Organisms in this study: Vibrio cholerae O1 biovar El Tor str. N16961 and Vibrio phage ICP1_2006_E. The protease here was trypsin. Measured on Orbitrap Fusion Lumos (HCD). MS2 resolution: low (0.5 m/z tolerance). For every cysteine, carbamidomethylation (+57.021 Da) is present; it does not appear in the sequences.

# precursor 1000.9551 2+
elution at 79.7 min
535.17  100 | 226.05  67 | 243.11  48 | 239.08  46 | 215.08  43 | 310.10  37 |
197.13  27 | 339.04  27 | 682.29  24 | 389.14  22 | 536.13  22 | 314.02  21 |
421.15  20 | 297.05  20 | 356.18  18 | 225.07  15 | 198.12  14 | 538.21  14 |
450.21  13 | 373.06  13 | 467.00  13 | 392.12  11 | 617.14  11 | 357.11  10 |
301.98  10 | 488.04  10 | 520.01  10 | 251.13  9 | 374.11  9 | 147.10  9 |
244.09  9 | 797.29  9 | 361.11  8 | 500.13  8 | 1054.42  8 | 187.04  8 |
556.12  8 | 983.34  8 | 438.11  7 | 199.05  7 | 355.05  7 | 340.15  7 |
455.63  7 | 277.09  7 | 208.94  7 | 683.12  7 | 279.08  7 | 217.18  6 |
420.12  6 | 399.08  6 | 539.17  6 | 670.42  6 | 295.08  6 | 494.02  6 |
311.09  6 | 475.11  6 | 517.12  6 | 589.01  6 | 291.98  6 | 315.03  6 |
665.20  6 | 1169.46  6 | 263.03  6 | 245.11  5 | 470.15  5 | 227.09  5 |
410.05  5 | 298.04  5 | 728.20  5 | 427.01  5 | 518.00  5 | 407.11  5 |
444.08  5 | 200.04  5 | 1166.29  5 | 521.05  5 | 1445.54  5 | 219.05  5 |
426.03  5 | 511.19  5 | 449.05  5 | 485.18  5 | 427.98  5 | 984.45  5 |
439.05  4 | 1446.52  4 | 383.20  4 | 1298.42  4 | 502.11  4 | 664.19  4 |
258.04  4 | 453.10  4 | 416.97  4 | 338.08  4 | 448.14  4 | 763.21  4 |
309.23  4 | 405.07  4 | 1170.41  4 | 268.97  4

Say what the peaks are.
147.10 is y1, 310.10 is y2, 438.11 is y3, 535.17 is y4, 682.29 is y5, 797.29 is y6, 983.34 is y8, 1054.42 is y9, 1169.46 is y10, 1298.42 is y11, 1445.54 is y12, 243.11 is b2, 357.11 is b3, 485.18 is b4, 556.12 is b5, 420.12 is y3-H2O, 421.15 is y3-NH3, 664.19 is y5-H2O, 665.20 is y5-NH3, 225.07 is b2-H2O, 339.04 is b3-H2O, 538.21 is b5-H2O, 215.08 is a2, 536.13 is y4 13C, 683.12 is y5 13C, 984.45 is y8 13C, 1170.41 is y10 13C, 1446.52 is y12 13C

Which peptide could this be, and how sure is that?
{"EINQAFEDAGEDFPQYK": "99%"}

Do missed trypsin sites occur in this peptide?
There are none.

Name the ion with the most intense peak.
Peak m/z 535.17 -> y4: the last 4 residues (PQYK), charge 1+.

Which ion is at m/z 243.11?
Peak at m/z 243.11, assigned b2: the first 2 residues (EI), charge 1+.